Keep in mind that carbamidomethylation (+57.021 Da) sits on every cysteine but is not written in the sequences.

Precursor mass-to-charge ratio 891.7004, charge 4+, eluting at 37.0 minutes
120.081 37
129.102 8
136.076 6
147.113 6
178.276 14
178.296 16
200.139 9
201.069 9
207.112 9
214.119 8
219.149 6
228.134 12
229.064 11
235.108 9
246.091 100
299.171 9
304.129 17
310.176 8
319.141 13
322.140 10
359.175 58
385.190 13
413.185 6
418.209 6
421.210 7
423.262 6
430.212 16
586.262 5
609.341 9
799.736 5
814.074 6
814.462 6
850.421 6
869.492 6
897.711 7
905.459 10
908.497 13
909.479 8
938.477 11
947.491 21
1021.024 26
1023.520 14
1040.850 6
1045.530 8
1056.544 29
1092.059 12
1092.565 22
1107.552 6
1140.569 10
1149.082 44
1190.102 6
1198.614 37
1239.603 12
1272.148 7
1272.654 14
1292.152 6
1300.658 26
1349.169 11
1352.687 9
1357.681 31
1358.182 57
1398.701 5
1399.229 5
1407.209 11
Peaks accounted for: 147.113 [y1+ +K], 310.176 [y2+ +Y], 423.262 [y3+ +L], 609.341 [y4+ +W], 908.497 [y7+ +GNK], 1023.520 [y8+ +D], 1239.603 [y10+ +TD], 1352.687 [y11+ +L], 947.491 [y16++], 1021.024 [y17++ +F], 1056.544 [y18++ +A], 1092.059 [y19++ +A], 1149.082 [y20++ +N], 1198.614 [y21++ +V], 1272.148 [y22++ +F], 1300.658 [y23++ +G], 1357.681 [y24++ +N], 905.459 [y24+++], 1407.209 [y25++ +V], 938.477 [y25+++], 1045.530 [y28+++ +SSF], 246.091 [b2+ +MN], 359.175 [b3+ +L], 430.212 [b4+ +A], 850.421 [b8+], 129.102 [y1-H2O+], 1140.569 [y20-NH3++], 1190.102 [y21-NH3++], 1292.152 [y23-NH3++], 1349.169 [y24-NH3++], 1398.701 [y25-NH3++], 229.064 [b2-NH3+], 413.185 [b4-NH3+], 586.262 [b6-H2O+], 200.139 [NL-CO internal], 207.112 [SF-CO internal], 214.119 [VN internal], 228.134 [NL internal], 235.108 [SF internal], 299.171 [NLA internal], 304.129 [SSF-H2O internal], 319.141 [NGF internal], 322.140 [SSF internal], 418.209 [FVNG internal], 421.210 [SSFV internal], 120.081 [Imm-F], 136.076 [Imm-Y], 1092.565 [y19++ 13C], 1272.654 [y22++ 13C], 1358.182 [y24++ 13C]
Putative peptide: MNLASSFVNGFVNAAFGQDKLLTDDGNKWLYK
Conf.: 0.99
Modified residues: none; Chemical formula: C162H243N41O48S; Monoisotopic mass: 3562.7555 Da; Precursor mass error: +4.8 ppm; Explained intensity: 88%; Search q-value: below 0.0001; From protein: 26S proteasome non-ATPase regulatory subunit 2 (Psmd2, Q8VDM4); Protein's organism: Mus musculus; Residues whose order the peaks leave open: M1-N2, S5-F7, G17-L21, T23-D24, G26-K28

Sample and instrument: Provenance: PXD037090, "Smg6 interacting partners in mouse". Sample from Mus musculus. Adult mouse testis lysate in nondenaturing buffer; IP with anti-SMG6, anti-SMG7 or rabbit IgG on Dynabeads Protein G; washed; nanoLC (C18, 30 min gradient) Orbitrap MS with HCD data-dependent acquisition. Sample details: material: chromatoid body from testis; genotype: control (Smg6 floxed, Ngn3-Cre negative); extract: DDX4 immunoprecipitation (chromatoid body isolation). Protease used: trypsin. Fragmentation by HCD; spectra measured on LTQ Orbitrap Elite.